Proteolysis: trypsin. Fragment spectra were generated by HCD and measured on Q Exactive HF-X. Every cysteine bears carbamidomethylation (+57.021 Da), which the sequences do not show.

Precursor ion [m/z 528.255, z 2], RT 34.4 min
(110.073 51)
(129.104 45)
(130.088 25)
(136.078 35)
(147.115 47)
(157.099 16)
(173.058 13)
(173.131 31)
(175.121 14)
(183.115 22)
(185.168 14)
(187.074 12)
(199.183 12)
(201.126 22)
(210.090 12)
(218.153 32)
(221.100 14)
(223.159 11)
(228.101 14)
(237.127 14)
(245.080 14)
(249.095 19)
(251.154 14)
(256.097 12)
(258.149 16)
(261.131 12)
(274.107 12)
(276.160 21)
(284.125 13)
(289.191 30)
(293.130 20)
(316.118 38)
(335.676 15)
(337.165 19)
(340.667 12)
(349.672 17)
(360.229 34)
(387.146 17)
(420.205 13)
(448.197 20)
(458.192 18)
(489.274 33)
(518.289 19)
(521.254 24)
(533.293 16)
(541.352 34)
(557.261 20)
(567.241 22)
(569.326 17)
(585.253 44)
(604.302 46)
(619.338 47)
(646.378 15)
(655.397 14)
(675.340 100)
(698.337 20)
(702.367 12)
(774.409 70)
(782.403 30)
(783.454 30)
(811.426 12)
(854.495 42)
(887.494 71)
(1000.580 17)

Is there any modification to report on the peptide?
The answer is no.

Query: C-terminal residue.
It is lysine (K).

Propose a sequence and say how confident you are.
1. DGTYTLEEK: firm

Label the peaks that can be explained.
y1-H2O 129.104
y1-NH3 130.088
Y immonium 136.078
y1 147.115
b2 173.058
b3-H2O 256.097
y2-H2O 258.149
b3 274.107
y2 276.160
y4 518.289
y5 619.338
y6 782.403
Further peaks fit a co-eluting peptide: M(+15.99)TAQHILVADEAAAK/3 at m/z 528.95, with y2 218.153, b2 249.095, y3 289.191, y4 360.229, y5 489.274, b5 585.253, y6 604.302, y7 675.340, b6 698.337, y8 774.409, b7 811.426, y9 887.494, y10 1000.580